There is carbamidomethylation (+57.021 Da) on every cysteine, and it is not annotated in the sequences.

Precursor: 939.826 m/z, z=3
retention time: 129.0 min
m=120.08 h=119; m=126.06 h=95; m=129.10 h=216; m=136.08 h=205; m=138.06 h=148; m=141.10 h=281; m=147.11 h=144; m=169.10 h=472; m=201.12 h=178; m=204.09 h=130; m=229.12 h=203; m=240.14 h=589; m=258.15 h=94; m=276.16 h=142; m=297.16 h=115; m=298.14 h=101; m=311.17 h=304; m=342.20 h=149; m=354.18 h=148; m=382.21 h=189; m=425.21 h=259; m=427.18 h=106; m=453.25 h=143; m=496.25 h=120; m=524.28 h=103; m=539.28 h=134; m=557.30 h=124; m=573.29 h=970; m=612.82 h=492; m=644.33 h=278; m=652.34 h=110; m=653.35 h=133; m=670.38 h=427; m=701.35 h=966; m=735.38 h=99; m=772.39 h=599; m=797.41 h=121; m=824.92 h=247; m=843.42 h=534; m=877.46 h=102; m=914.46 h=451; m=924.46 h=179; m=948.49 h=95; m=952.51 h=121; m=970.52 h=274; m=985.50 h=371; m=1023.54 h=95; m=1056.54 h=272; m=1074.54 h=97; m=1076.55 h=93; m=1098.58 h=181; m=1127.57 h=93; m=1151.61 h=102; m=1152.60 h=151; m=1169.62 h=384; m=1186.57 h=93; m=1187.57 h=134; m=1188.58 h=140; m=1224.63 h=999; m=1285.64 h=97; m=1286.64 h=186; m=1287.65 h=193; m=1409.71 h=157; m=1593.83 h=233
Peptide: DLITNIGSGVGAAPAAGGAPAAAAAAGAPAEEK (99%)
Modifications: none | Monoisotopic mass: 2816.4305 Da | Explained intensity: 85% | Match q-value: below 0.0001 | Protein: Large ribosomal subunit protein P1 (RpP1, Q5UAU0) | Position in protein: 58-90 | Measured neutral mass: 2816.456 Da | Order taken from the database: D1-L2, T4-N5, G7-V10, G11-A12, P14-A16, G17-A19, P29-E31
Explained peaks:
129.10	y1-H2O
141.10	internal-AP-CO
147.11	y1
169.10	internal-AP
201.12	a2
229.12	b2
240.14	internal-AAP
258.15	y2-H2O
276.16	y2
297.16	internal-GAAP
298.14	internal-PAE
311.17	internal-AAPA
342.20	b3
354.18	internal-PAAGG
382.21	internal-PAAAA
425.21	internal-PAAGGA
427.18	internal-PAEE
453.25	internal-PAAAAA
539.28	b5-H2O
557.30	b5
573.29	y5
612.82	y14²⁺
644.33	y6
653.35	b6-NH3
670.38	b6
701.35	y7
772.39	y8
797.41	b8-NH3
824.92	y20²⁺
843.42	y9
914.46	y10
924.46	y23²⁺
952.51	b10-H2O
970.52	b10
985.50	y11
1056.54	y12
1074.54	y27²⁺
1098.58	b12
1127.57	y13
1151.61	b13-H2O
1152.60	b13-NH3
1169.62	b13
1224.63	y14
1409.71	y17
1593.83	b19

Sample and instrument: organism=Bombyx mori. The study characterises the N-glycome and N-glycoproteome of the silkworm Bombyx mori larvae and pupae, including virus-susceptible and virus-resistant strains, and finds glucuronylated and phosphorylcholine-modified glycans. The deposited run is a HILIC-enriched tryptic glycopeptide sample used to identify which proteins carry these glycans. Sample conditions: extract: HILIC glycopeptide enrichment, trypsin in-solution digest. The digestion used trypsin. Recorded with HCD fragmentation (instrument: Q Exactive HF).